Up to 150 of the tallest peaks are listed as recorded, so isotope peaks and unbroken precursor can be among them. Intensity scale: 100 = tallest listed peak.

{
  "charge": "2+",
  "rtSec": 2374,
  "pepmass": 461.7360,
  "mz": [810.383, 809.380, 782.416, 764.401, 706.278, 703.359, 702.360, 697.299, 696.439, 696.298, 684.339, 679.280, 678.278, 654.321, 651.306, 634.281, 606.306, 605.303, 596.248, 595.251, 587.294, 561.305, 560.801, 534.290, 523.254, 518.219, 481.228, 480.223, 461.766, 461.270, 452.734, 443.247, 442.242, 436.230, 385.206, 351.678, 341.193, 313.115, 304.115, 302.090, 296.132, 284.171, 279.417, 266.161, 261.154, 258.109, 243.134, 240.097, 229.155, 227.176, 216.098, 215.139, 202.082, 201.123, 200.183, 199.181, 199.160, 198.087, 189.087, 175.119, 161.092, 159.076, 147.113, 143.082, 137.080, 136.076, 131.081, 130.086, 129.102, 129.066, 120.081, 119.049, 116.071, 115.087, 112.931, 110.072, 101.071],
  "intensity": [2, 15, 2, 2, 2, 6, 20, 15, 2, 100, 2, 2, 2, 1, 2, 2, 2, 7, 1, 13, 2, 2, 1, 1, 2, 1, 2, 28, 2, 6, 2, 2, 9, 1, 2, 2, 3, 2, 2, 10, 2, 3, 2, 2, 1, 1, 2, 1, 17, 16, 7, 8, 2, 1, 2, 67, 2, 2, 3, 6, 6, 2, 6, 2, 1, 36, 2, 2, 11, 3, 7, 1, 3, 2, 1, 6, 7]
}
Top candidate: IITDSMSR
Estimated confidence: 99%
Modified residues: none | Chemical formula: C37H67N11O14S | Monoisotopic mass: 921.4590 Da | Cleavages seen: 5 of 7 | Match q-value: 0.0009 | Protein: Uncharacterized protein (BSQ49_03425, A0A3Q8CSI4) | Position in protein: 64-71 | Organism: Liquorilactobacillus hordei | Neutral mass: 921.457 Da | Order not fixed by the main ion series: S5-S7
Fragment ions: y1+ (175.119) | a2+ (199.181) | a2+ M+1 (200.183) | IT internal (215.139) | b2+ (227.176) | TDS internal (304.115) | p-H2O++ (452.734) | y4+ (480.223) | y4+ M+1 (481.228) | y5+ (595.251) | y6+ (696.298) | y6+ M+1 (697.299) | y7+ (809.380) | y7+ M+1 (810.383)

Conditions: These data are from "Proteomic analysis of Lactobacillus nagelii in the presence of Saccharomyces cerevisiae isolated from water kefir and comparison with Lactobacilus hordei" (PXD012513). The sample: organism: Liquorilactobacillus hordei; strain: TMW 1.1822; material: whole culture cells; treatment: none (single culture); time: 10 hour; medium: water kefir medium. Digestion of the proteins employed trypsin. Which instrument and fragmentation? Q Exactive HF and HCD.